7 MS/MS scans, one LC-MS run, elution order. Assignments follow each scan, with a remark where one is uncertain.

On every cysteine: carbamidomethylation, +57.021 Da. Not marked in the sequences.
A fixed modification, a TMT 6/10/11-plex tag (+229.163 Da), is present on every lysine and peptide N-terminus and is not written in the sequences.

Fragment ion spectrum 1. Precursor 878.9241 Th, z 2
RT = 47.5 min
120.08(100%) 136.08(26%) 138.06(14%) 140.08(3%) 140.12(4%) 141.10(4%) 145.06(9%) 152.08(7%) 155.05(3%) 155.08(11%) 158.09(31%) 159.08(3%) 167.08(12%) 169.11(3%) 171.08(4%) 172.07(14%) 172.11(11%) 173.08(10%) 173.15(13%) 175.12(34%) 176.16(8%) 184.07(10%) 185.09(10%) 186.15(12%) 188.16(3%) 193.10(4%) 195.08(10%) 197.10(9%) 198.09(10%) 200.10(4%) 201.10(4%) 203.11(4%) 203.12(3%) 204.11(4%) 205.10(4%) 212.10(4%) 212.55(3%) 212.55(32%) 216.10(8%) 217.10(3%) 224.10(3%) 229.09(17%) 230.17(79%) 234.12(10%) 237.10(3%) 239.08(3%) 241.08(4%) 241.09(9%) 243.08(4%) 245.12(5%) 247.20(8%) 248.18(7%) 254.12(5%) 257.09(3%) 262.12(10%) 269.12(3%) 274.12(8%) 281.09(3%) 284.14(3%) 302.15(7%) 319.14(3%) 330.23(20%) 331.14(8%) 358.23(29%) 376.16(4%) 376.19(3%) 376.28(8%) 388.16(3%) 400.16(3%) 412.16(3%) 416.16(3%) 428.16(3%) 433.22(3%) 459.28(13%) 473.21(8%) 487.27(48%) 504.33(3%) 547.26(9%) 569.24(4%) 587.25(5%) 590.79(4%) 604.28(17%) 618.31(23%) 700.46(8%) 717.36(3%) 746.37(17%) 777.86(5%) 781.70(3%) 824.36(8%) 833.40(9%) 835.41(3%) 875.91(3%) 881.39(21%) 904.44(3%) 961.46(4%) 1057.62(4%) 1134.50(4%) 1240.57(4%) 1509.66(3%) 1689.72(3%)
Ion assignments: 120.08 -> Imm-F, 136.08 -> Imm-Y, 158.09 -> y1-NH3, 172.07 -> internal GGG, 175.12 -> y1, 229.09 -> internal GGGG, 230.17 -> cleaved tag, 245.12 -> y2-NH3, 262.12 -> internal FGG, 302.15 -> y3-NH3, 319.14 -> internal GNF, 376.16 -> internal GNFG, 376.19 -> y4, 433.22 -> y5, 473.21 -> y6-NH3, 547.26 -> y7, 587.25 -> y8-NH3, 604.28 -> y8, 824.36 -> y10, 881.39 -> y11, 1134.50 -> y14-NH3
Ranking:
#1 GGNFGGRGGYGGGGGGSR selected as M+1: 0.85
#2 other: 0.15
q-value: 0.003 | Order not fixed by the main ion series: G1-R7, G9-Y10, G15-S17

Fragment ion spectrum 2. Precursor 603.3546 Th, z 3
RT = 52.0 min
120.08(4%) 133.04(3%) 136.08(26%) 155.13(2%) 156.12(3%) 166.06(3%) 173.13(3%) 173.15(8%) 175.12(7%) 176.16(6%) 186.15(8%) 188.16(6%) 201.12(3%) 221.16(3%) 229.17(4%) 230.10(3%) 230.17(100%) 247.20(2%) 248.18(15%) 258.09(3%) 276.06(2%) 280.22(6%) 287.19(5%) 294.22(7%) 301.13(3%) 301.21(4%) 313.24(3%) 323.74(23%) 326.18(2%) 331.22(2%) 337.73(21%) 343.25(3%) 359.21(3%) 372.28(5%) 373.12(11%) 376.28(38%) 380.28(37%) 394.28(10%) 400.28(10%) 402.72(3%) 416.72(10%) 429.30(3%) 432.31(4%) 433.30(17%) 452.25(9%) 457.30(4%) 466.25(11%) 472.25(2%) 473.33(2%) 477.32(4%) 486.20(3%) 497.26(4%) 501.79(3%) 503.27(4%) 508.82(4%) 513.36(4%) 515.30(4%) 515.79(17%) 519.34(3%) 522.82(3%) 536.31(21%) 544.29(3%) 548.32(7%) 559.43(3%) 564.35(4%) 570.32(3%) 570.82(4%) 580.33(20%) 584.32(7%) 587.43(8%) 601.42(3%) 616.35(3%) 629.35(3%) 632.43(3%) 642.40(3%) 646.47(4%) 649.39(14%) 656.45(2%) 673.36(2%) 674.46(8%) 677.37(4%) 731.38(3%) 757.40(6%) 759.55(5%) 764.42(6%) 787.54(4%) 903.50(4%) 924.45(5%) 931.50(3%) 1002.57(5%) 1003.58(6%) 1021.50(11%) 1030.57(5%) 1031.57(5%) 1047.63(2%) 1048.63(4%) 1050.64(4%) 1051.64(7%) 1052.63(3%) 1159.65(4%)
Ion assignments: 133.04 -> Imm-C(cam), 230.17 -> cleaved tag, 294.22 -> b1++, 337.73 -> b2++, 373.12 -> internal PCD, 376.28 -> y1, 394.28 -> b3++, 486.20 -> internal LPCD, 522.82 -> b5++, 536.31 -> y2, 559.43 -> a1, 580.33 -> b6++, 587.43 -> b1, 646.47 -> a2, 649.39 -> y3, 656.45 -> b2-H2O, 674.46 -> b2, 759.55 -> a3, 764.42 -> y4, 787.54 -> b3, 924.45 -> y5, 1021.50 -> y6, 1159.65 -> b6
Ranking:
#1 KSLPCDICK: 0.90
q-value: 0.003 | Protein: Prosaposin (Psap, Q61207) | Specificity: one end was not made by the enzyme | Order not fixed by the main ion series: none

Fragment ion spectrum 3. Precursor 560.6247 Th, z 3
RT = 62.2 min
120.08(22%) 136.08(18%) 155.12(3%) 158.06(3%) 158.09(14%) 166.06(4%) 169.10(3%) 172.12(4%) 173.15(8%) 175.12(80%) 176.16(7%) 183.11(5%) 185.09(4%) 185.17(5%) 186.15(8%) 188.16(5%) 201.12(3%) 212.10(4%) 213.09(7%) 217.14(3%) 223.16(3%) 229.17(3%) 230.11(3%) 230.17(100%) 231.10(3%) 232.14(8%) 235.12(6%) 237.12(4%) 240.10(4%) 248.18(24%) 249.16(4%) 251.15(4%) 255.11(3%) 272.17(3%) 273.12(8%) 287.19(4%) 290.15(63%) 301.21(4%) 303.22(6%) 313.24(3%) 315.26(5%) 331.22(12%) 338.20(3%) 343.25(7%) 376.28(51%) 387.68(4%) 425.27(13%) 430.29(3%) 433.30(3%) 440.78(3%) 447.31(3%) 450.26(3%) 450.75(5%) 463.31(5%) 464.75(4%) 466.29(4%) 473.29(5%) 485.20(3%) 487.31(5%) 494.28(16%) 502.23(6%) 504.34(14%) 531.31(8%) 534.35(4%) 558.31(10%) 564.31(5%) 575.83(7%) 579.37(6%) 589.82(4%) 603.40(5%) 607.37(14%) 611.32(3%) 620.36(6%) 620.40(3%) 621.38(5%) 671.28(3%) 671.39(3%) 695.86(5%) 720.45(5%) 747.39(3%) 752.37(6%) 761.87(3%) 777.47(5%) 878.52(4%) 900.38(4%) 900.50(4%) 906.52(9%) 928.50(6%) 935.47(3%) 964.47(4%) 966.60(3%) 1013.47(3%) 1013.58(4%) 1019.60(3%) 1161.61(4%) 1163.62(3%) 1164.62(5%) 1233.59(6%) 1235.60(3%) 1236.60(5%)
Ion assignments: 136.08 -> Imm-Y, 158.09 -> y1-NH3, 175.12 -> y1, 230.17 -> cleaved tag, 273.12 -> y2-NH3, 290.15 -> y2, 303.22 -> a1, 331.22 -> b1, 466.29 -> a2, 485.20 -> y4-NH3, 494.28 -> b2, 502.23 -> y4, 579.37 -> a3, 589.82 -> b8++, 607.37 -> b3, 695.86 -> b10++, 720.45 -> b4, 752.37 -> y6, 777.47 -> b5, 900.50 -> a6, 928.50 -> b6
Ranking:
#1 TYIIGELHPDDR and a sodium ion in place of a proton (+21.982 Da), position not fixed by the fragments: 0.90
Protein: Cytochrome b5 (Cyb5a, P56395)

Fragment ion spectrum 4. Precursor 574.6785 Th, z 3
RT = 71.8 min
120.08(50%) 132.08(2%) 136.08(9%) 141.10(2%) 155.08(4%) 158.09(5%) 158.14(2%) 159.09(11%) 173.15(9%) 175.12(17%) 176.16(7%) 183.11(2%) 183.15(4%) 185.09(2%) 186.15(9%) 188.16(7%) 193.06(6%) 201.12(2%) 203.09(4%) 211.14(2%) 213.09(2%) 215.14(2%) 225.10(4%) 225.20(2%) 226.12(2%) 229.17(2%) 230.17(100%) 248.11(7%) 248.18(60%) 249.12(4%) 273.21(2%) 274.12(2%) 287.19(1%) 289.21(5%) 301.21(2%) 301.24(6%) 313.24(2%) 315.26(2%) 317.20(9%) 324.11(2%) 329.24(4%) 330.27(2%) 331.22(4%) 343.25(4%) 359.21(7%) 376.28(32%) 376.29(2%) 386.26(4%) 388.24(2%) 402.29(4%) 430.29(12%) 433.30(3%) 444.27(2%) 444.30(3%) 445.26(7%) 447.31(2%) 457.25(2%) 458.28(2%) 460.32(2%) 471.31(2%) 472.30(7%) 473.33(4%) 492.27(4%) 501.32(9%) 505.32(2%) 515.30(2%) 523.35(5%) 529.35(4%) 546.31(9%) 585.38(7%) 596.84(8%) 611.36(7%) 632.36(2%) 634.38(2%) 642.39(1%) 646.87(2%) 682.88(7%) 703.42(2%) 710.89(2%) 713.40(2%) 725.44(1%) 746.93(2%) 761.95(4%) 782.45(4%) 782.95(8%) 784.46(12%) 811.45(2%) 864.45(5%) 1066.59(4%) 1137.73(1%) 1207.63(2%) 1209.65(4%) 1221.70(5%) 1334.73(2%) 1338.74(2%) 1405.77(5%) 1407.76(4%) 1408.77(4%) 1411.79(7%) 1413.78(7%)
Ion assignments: none
Ranking: no reliable match

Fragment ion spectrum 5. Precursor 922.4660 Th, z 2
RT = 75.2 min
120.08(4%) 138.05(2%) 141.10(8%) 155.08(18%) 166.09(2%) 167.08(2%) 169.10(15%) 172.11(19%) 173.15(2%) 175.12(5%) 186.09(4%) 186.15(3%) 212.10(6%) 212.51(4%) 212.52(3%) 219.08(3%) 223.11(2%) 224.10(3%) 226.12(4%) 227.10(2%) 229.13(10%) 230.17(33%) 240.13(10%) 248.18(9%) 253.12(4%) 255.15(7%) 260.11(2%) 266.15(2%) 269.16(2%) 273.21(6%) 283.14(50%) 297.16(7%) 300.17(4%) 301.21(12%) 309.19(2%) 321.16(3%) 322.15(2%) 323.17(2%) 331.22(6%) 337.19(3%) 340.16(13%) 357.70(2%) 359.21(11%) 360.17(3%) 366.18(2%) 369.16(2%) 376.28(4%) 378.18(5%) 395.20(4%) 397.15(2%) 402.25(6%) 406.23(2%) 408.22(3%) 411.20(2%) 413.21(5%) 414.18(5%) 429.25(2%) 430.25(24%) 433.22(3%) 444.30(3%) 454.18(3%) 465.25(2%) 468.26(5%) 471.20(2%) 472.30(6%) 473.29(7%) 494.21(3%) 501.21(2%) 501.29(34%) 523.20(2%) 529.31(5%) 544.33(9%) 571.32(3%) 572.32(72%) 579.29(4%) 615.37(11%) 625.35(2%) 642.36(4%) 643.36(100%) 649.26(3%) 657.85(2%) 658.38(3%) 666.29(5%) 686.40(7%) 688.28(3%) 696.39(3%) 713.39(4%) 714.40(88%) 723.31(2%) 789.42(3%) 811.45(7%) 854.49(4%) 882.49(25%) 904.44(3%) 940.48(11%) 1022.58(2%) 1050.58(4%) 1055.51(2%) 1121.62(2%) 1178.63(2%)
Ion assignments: 175.12 -> y1, 230.17 -> cleaved tag, 331.22 -> a1, 359.21 -> b1, 413.21 -> y4-NH3, 444.30 -> a2, 472.30 -> b2, 529.31 -> y5, 658.38 -> b3, 789.42 -> b4, 904.44 -> b5, 940.48 -> y9, 1055.51 -> y10
Ranking:
#1 EIWMN(deam)GQPEVPGTR: 0.45
#2 other: 0.55

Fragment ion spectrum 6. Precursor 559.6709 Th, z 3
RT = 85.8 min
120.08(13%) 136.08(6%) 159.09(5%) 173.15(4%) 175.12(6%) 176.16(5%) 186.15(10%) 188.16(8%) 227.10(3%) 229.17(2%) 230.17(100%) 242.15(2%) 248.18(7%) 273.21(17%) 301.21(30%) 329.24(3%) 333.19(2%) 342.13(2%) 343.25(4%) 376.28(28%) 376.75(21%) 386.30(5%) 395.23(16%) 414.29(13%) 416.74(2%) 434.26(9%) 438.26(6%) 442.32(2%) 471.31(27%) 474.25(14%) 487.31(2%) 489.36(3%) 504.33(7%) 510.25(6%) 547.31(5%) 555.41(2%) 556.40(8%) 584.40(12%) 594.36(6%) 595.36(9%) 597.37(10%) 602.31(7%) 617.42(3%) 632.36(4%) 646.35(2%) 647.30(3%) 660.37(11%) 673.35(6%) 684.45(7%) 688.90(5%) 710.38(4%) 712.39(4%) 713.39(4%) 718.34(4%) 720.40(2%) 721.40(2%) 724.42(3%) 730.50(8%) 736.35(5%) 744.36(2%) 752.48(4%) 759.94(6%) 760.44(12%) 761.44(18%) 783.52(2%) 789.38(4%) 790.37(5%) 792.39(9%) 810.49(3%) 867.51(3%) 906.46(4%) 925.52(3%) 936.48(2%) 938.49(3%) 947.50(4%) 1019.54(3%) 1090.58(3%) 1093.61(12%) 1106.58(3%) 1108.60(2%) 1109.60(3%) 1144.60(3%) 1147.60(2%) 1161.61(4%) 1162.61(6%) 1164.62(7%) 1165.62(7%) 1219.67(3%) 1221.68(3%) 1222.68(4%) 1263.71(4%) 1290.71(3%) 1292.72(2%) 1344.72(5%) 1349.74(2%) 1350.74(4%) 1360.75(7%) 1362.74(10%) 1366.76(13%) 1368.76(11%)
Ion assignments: 230.17 -> cleaved tag, 273.21 -> a1, 301.21 -> b1, 376.28 -> y1, 386.30 -> a2, 414.29 -> b2, 434.26 -> y5++, 471.31 -> b3, 487.31 -> y2-NH3, 504.33 -> y2, 547.31 -> y7++, 556.40 -> a4, 584.40 -> b4, 617.42 -> y3, 632.36 -> y9++, 688.90 -> y10++, 718.34 -> internal PED(na)LIQ, 730.50 -> y4, 810.49 -> b6, 867.51 -> y5, 947.50 -> b7, 1093.61 -> y7, 1263.71 -> y9
Ranking:
#1 AIGLPEDLIQK with a sodium ion in place of a proton (+21.982 Da); the site is not settled: 0.90
Protein: Fatty acid-binding protein, liver (Fabp1, P12710)

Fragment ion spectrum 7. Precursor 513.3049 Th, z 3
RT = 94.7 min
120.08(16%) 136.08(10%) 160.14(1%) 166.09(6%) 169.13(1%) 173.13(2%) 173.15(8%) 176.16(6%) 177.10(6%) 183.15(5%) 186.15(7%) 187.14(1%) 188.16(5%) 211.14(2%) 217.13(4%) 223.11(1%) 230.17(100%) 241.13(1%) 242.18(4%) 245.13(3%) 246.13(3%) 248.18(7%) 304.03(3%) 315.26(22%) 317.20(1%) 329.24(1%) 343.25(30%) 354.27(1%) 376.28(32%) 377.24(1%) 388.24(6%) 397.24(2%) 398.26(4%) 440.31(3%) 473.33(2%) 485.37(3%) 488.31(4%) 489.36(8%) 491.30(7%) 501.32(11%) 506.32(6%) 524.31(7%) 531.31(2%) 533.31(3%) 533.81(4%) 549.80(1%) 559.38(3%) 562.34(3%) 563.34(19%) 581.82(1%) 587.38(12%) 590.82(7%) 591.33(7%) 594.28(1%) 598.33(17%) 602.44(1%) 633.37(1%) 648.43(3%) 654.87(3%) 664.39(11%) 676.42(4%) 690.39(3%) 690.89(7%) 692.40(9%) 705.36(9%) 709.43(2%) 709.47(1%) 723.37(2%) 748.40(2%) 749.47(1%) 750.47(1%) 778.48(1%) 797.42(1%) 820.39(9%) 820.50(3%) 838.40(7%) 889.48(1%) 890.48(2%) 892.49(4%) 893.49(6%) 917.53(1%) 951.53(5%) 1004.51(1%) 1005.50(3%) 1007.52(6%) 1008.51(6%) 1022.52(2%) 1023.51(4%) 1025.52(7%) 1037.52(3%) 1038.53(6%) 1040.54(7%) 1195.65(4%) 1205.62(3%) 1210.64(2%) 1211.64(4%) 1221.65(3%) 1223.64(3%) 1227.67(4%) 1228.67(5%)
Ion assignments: 120.08 -> Imm-F, 230.17 -> cleaved tag, 315.26 -> a1, 343.25 -> b1, 376.28 -> y1, 440.31 -> b2, 491.30 -> y2, 549.80 -> y7++, 559.38 -> a3, 587.38 -> b3, 598.33 -> y8++, 705.36 -> internal PFPIID(na), 951.53 -> y6, 1195.65 -> y8
Ranking:
#1 LPFPIIDDK with a sodium ion in place of a proton (+21.982 Da); the site is not settled: 0.90

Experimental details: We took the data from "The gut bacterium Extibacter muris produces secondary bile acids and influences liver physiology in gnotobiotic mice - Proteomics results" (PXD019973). Taxon: Mus musculus. Experimental condition: material: liver. The protein sample was treated with trypsin for digestion. Instrument of acquisition: Q Exactive HF.